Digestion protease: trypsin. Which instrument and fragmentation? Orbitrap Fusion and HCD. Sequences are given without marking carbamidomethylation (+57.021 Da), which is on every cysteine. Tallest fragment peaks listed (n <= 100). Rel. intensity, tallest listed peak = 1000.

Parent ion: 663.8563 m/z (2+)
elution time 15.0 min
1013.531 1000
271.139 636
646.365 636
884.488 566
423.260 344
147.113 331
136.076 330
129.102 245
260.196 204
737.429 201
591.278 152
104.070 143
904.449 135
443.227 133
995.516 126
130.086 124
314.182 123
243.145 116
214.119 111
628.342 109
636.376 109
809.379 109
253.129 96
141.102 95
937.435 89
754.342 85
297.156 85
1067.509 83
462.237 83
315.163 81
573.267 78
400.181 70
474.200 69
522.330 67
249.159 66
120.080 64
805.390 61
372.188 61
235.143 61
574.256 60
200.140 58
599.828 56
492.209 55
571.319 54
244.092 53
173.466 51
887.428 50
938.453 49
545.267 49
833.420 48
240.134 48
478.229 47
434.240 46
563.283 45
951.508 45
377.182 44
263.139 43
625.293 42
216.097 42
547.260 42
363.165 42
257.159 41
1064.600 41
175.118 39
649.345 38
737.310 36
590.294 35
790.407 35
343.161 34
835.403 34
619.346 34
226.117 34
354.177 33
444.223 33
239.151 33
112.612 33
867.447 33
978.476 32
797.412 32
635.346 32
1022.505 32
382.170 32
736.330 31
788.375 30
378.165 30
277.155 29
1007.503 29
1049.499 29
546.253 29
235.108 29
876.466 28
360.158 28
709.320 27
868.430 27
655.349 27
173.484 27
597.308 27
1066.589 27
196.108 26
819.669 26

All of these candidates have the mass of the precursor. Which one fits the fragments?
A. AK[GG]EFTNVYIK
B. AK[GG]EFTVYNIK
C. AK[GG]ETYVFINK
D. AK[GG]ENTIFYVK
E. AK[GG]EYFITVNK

AK[GG]EFTNVYIK, option A.

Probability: 0.99
Ions assigned: 147.113 = y1, 260.196 = y2, 423.260 = y3, 522.330 = y4, 636.376 = y5, 737.429 = y6, 884.488 = y7, 1013.531 = y8, 628.342 = y9++, 314.182 = b2, 443.227 = b3, 590.294 = b4, 805.390 = b6, 904.449 = b7, 1067.509 = b8, 129.102 = y1-H2O, 130.086 = y1-NH3, 619.346 = y5-NH3, 434.240 = y7-NH3++, 995.516 = y8-H2O, 297.156 = b2-NH3, 573.267 = b4-NH3, 887.428 = b7-NH3, 444.223 = b7-NH3++, 1049.499 = b8-H2O, 655.349 = prec-NH3++, 214.119 = NV internal, 216.097 = TN internal, 235.143 = VY-CO internal, 249.159 = YI-CO internal, 263.139 = VY internal, 277.155 = YI internal, 354.177 = K[GG]E-H2O internal, 360.158 = EFT-H2O internal, 363.165 = FTN internal, 372.188 = K[GG]E internal, 377.182 = NVY internal, 378.165 = EFT internal, 462.237 = FTNV internal, 478.229 = TNVY internal, 492.209 = EFTN internal, 120.080 = F immonium, 136.076 = Y immonium